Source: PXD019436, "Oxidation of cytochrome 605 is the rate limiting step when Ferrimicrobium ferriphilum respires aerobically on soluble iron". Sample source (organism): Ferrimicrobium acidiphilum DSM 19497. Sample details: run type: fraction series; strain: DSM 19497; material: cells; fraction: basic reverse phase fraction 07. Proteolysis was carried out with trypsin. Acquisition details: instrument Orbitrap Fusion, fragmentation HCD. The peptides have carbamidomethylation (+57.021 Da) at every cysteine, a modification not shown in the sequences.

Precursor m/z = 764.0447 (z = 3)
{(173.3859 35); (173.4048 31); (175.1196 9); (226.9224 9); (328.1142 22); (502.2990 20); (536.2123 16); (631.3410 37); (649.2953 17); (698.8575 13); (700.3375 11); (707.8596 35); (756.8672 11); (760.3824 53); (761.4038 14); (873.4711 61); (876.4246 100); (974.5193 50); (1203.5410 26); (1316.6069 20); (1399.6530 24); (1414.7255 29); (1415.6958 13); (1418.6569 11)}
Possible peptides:
* [-17.0265]-QHASELNLPDDLTLEELVDR	99%
PTMs: cyclisation to pyroglutamate on the N-terminus
Formula: C98H156N26O37
Precursor error: -0.1 ppm
Share of listed intensity explained: 83%
Bond coverage: 10 of 19
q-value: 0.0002
Protein's organism: Ferrimicrobium acidiphilum
Observed mass: 2289.112 Da
Peak labels:
y1+: 175.1196
int. PDD: 328.1142
y4+: 502.2990
b5+: 536.2123
y5+: 631.3410
b6+: 649.2953
y12-H2O++: 698.8575
b13-H2O++: 700.3375
y12++: 707.8596
b14-H2O++: 756.8672
y6+: 760.3824
y7+: 873.4711
b8+: 876.4246
y8+: 974.5193
b11+: 1203.5410
b12+: 1316.6069
b13-H2O+: 1399.6530
y12+: 1414.7255